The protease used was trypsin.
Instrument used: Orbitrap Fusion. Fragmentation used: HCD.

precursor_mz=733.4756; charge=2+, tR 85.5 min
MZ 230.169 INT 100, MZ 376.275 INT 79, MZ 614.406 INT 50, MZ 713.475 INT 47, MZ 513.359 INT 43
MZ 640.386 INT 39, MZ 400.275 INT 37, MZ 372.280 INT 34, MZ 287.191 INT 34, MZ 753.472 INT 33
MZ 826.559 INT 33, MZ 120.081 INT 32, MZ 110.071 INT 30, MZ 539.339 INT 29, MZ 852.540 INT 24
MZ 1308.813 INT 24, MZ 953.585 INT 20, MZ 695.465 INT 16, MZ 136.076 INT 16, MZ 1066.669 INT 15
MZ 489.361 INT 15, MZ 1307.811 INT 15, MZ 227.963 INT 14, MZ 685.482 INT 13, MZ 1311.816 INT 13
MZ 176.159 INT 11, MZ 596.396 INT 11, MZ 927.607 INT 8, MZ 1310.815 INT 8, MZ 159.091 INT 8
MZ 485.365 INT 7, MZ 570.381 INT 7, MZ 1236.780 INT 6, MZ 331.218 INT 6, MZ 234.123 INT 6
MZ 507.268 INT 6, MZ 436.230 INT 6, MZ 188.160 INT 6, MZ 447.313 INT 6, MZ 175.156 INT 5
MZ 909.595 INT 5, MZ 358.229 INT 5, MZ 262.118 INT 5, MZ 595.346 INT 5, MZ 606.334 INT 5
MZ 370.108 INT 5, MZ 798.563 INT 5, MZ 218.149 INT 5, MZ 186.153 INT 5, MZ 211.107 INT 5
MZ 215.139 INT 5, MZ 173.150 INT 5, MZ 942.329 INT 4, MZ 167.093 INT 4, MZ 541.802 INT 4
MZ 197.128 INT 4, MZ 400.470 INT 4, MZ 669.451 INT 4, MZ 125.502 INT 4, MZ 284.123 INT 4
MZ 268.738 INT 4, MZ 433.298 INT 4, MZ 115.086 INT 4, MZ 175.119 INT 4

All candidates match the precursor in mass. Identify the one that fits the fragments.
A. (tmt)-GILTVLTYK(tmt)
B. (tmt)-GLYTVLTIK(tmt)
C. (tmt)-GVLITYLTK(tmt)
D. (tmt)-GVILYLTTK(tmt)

(tmt)-GILTVLTYK(tmt), option A. Matched b and y fragment ions: 14 for A, 5 for B, 4 for C and 2 for D.

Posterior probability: 99%
Peak labels:
intact tag: 230.17
y1: 376.28
b4: 614.41
b5: 713.48
b3: 513.36
y3: 640.39
b2: 400.28
a2: 372.28
b1: 287.19
y4: 753.47
b6: 826.56
y2: 539.34
y5: 852.54
y6: 953.59
b5-18: 695.47
immonium Y: 136.08
y7: 1066.67
a5: 685.48
b4-18: 596.40
b7: 927.61
a3: 485.37
b7-18: 909.60
a6: 798.56
int. LT: 215.14
int. LT-18: 197.13